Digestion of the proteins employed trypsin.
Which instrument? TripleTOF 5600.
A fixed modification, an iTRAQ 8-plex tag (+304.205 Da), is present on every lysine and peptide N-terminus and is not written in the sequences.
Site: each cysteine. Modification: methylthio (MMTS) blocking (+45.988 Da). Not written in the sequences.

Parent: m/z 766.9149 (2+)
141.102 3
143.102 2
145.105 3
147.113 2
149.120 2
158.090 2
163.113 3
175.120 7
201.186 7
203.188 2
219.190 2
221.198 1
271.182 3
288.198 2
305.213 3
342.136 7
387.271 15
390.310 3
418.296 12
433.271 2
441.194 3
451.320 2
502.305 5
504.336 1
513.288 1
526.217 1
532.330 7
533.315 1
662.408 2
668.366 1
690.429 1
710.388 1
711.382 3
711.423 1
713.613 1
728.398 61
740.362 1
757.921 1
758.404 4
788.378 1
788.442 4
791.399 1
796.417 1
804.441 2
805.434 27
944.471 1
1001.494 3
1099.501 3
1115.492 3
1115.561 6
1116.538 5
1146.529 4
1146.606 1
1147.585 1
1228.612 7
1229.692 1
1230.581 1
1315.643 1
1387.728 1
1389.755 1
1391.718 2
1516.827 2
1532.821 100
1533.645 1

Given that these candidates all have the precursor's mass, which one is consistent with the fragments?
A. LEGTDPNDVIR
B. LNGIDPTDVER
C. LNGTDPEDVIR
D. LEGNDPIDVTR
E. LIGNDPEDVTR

LNGTDPEDVIR, labeled C.

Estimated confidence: 0.99
Ion assignments:
1532.821,parent
728.398,y6
805.434,b5
387.271,y3
418.296,b1
175.120,y1
532.330,b2
1228.612,b9-NH3
502.305,y4
758.404,parent-NH3++
1001.494,y9
305.213,intact tag
271.182,y2-NH3
288.198,y2
158.090,y1-NH3
710.388,y6-H2O
757.921,parent-H2O++
504.336,a2
944.471,y8